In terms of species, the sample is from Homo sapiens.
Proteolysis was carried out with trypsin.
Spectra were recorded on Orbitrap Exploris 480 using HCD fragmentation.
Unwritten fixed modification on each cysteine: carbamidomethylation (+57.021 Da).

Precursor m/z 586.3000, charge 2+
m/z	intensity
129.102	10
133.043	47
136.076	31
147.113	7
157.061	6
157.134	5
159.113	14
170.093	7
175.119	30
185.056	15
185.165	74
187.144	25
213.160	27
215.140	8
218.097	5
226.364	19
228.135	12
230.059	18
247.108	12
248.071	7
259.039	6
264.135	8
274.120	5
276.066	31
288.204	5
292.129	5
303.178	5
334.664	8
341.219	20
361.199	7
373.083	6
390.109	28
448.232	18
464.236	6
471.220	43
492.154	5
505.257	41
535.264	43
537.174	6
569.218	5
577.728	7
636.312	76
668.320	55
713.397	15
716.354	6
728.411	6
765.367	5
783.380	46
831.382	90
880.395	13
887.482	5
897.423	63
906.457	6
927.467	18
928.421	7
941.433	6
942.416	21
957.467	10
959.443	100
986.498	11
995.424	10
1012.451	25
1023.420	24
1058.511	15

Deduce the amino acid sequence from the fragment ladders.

Precursor m/z 586.3000, charge 2+, neutral mass 1170.585 Da.

Starting from water plus a proton (19.018), the y series reads from the C-terminus:
y1 175.119: +156.101 = R
y2 288.204: +113.085 = L/I
y3 448.232: +160.028 = C(+57.02)
y4 505.257: +57.025 = G
y5 668.320: +163.063 = Y
y6 831.382: +163.062 = Y
y7 959.443: +128.061 = Q
y8 1058.511: +99.068 = V
The whole peptide (MH+) lies 113.08 above the last y ion, matching L/I

With a proton (1.007) as the starting point, the b ladder from the N-terminus reads:
b2 213.160: +212.153 = a gap that could be L/I + V
b3 341.219: +128.059 = Q

The matching sequence is IVQYYGCLR, which has a calculated mass of 1170.586 Da. The mass differences alone cannot distinguish L from I.

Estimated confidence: 99%
Interpreted peaks:
| m/z | ion |
|---|---|
| 959.443 | y7+ |
| 831.382 | y6+ |
| 185.165 | a2+ |
| 668.320 | y5+ |
| 133.043 | Imm-C(cam) |
| 505.257 | y4+ |
| 136.076 | Imm-Y |
| 175.119 | y1+ |
| 213.160 | b2+ |
| 942.416 | y7-NH3+ |
| 341.219 | b3+ |
| 448.232 | y3+ |
| 1058.511 | y8+ |
| 228.135 | internal-VQ |
| 334.664 | y5++ |
| 264.135 | internal-QY-CO |
| 288.204 | y2+ |
| 292.129 | internal-QY |
Apparently also in the isolation window: CDNFTSSWR, charge 2, m/z 586.74; its peaks: b2+ 276.066, y2+ 361.199, b3+ 390.109, y4+ 535.264, b4+ 537.174, y5+ 636.312, y6+ 783.380, y7+ 897.423, y8+ 1012.451